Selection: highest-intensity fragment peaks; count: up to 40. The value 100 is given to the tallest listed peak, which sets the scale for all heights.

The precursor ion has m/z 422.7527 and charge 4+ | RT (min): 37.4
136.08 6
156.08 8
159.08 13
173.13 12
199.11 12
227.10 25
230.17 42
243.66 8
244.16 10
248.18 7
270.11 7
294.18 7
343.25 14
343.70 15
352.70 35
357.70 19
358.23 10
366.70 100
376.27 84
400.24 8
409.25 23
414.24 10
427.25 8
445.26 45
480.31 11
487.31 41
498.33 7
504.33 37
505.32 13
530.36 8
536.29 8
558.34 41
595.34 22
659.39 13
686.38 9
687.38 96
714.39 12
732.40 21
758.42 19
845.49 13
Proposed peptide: (tmt)-IHN(deam)HLPEIQK(tmt)
Posterior probability: 0.99
Monoisotopic mass: 1686.9823 Da; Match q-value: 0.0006; Protein: Mitochondrial inner membrane protein OXA1L (OXA1L, Q15070); Location: 169-178; Organism: Homo sapiens; Residues whose order the peaks leave open: P6-E7
What each peak is: 199.11 = internal PE-CO, 227.10 = internal PE, 230.17 = cleaved tag, 244.16 = y2-NH3++, 343.25 = b1, 357.70 = b4-H2O++, 366.70 = b4++, 376.27 = y1, 414.24 = b5-H2O++, 480.31 = b2, 487.31 = y2-NH3, 504.33 = y2, 536.29 = b7++, 595.34 = b3, 714.39 = b4-H2O, 732.40 = b4, 845.49 = b5

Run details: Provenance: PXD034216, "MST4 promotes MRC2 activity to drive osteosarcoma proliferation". The sample was sourced from Homo sapiens. Sample conditions: strain: SaOS-2; material: osteosarcoma cells; tmt mix: MST4 overexpression and empty vector control, three replicates each. The proteins underwent trypsin digestion. Instrument and fragmentation method: Orbitrap Fusion, HCD.